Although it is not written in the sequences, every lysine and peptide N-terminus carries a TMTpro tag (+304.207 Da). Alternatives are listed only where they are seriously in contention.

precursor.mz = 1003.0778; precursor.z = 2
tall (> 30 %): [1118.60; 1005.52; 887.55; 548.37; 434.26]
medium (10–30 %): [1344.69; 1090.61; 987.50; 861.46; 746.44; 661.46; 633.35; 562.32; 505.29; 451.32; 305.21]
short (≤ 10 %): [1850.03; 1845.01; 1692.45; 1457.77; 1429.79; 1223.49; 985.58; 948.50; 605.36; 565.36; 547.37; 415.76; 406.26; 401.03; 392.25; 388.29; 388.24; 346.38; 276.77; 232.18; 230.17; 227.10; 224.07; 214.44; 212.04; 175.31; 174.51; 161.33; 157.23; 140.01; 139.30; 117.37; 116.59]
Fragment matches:
m/z 451.32: y1+ +K
m/z 548.37: y2+ +P
m/z 661.46: y3+ +L
m/z 887.55: y5+ +PE
m/z 434.26: b1+ +E
m/z 505.29: b2+ +A
m/z 562.32: b3+ +G
m/z 633.35: b4+ +A
m/z 746.44: b5+ +L
m/z 861.46: b6+ +D
m/z 948.50: b7+ +S
m/z 1005.52: b8+ +G
m/z 1118.60: b9+ +I
m/z 1344.69: b11+ +PE
m/z 1457.77: b12+ +L
m/z 987.50: b8-H2O+
m/z 406.26: a1+
m/z 605.36: a4+
m/z 1090.61: a9+
m/z 1429.79: a12+
m/z 227.10: internal-PE
m/z 305.21: tag ion
Call: EAGALDSGIPELPK
P(correct): 99%
Competing matches: none in contention
Modified residues: only the fixed ones | Formula: C77[13C]14H151N17[15N]4O28 | Theoretical neutral mass: 2004.1389 Da | Bond coverage: 12 of 13 | Protein match: Nestin (Nes, Q6P5H2) | Protein positions: 1403-1416 | Neutral mass: 2004.141 Da | Residues the ladder does not order: P10-E11

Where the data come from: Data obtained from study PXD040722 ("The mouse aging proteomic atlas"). The sample originates from Mus musculus. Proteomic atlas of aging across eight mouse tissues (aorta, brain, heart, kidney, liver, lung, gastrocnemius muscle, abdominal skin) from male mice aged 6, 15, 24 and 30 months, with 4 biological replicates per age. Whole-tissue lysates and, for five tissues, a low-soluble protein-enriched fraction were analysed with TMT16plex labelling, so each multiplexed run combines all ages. Sample details: strain: C57BL/6J; genotype: wild type; mixed in run: ages 6, 15, 24 and 30 months. Digested with trypsin. Mass spectrometer: Orbitrap Fusion Lumos.